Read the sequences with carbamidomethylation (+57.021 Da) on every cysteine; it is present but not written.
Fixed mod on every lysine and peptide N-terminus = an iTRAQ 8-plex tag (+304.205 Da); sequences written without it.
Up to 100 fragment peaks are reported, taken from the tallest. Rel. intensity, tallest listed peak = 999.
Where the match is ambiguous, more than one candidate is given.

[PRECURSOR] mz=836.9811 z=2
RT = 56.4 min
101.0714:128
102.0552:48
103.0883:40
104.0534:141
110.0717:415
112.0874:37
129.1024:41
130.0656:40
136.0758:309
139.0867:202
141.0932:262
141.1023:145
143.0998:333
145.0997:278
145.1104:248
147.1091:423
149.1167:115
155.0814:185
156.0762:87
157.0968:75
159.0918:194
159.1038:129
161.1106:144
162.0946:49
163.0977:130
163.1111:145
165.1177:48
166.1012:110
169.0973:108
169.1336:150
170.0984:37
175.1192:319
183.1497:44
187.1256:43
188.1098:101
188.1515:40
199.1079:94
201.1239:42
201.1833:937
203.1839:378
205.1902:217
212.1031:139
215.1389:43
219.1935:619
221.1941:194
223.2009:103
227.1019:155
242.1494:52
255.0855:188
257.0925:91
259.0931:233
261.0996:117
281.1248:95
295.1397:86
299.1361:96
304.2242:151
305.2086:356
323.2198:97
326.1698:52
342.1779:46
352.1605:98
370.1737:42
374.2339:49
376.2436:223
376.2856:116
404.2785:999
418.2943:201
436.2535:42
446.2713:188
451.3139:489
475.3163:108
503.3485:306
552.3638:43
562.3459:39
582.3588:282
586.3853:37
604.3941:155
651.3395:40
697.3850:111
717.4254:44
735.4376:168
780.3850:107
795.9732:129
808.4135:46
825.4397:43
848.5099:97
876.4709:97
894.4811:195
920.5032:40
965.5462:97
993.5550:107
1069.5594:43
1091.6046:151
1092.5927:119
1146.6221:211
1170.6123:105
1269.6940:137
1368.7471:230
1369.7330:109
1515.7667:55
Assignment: VVTMLQDMK (prob. 0.99)
PTMs: only the fixed ones; Calculated mass: 1671.9513 Da; Precursor error: -2.2 ppm; Bonds covered: 8 of 8; Measured neutral mass: 1671.948 Da; Order taken from the database: none
Annotated peaks: 101.0714 -> immonium Q; 104.0534 -> immonium M; 376.2856 -> a1; 404.2785 -> b1; 451.3139 -> y1; 503.3485 -> b2; 582.3588 -> y2; 586.3853 -> b3-H2O; 604.3941 -> b3; 697.3850 -> y3; 717.4254 -> b4-H2O; 735.4376 -> b4; 808.4135 -> y4-NH3; 825.4397 -> y4; 848.5099 -> b5; 920.5032 -> y5-H2O; 1069.5594 -> y6; 1091.6046 -> b7; 1170.6123 -> y7; 1269.6940 -> y8

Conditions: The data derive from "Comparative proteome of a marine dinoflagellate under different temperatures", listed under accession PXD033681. Species sampled: Prorocentrum donghaiense. The sample: material: cells; medium: K medium in filtered seawater (30 psu); itraq mix: 19, 22, 25 and 28 °C, two biological replicates each. Protease for the digest: trypsin. Measured on Q Exactive (HCD).